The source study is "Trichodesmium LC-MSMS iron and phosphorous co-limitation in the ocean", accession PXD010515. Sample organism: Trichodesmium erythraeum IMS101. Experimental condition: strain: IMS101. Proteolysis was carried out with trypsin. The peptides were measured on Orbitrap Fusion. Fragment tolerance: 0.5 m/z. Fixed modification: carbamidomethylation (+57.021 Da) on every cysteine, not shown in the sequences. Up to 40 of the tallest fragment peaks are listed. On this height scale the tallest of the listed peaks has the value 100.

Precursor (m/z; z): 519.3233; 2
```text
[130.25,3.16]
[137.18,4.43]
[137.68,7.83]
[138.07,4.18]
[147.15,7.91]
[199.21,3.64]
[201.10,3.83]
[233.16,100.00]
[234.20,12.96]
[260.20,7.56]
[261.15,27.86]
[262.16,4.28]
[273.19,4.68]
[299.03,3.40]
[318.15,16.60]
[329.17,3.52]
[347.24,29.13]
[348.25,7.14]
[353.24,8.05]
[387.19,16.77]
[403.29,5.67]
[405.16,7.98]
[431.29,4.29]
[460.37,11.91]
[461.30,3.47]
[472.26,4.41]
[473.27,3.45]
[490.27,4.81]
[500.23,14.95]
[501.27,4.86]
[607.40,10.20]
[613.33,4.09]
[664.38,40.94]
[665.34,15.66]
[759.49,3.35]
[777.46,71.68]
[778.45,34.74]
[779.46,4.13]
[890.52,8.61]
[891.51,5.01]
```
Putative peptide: FLLGFLSLK
Chance of being right: 0.99
Calculated mass: 1036.6321 Da; Mass error: -0.1 ppm; Share of listed intensity explained: 66%; Backbone bonds with an ion: 8 of 8; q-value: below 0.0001; Neutral mass: 1036.632 Da; Residues the ladder does not order: none
Identified fragments:
m/z 147.15: y(1)
m/z 233.16: a(2)
m/z 260.20: y(2)
m/z 261.15: b(2)
m/z 329.17: y(3)-H2O
m/z 347.24: y(3)
m/z 403.29: a(4)
m/z 431.29: b(4)
m/z 460.37: y(4)
m/z 461.30: y(4)+i
m/z 607.40: y(5)
m/z 664.38: y(6)
m/z 665.34: y(6)+i
m/z 759.49: y(7)-H2O
m/z 777.46: y(7)
m/z 890.52: y(8)
m/z 891.51: b(8)